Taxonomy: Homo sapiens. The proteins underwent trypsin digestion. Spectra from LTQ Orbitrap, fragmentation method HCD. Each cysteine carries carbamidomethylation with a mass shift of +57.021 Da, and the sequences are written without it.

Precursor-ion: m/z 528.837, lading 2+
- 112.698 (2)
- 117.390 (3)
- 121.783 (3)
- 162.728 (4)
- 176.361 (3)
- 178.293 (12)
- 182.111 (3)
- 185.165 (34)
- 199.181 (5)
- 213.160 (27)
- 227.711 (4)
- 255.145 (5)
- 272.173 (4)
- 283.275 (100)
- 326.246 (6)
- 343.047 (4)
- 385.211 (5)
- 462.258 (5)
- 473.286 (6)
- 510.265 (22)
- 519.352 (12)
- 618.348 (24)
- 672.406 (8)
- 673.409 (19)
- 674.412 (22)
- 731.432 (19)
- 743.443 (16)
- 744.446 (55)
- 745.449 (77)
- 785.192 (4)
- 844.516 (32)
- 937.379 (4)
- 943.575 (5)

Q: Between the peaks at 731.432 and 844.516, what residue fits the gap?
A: Peak-to-peak difference 113.084; matches leucine or isoleucine (L/I), residue mass 113.084.

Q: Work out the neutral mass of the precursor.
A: The value is 1055.659 Da, the product of (m/z − 1.00728) and 2.

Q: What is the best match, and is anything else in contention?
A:
#1 LVLLGVDLSK: almost certain, 99%

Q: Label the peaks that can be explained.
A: a2 = 185.165; b2 = 213.160; b3 = 326.246; internal LGVD = 385.211; y4 = 462.258; y6 = 618.348; y7 = 731.432; y8 = 844.516

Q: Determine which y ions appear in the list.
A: y4, y6, y7 and y8.

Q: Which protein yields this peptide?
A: Transcription termination factor 3, mitochondrial (MTERF3, Q96E29), residues 159 to 168.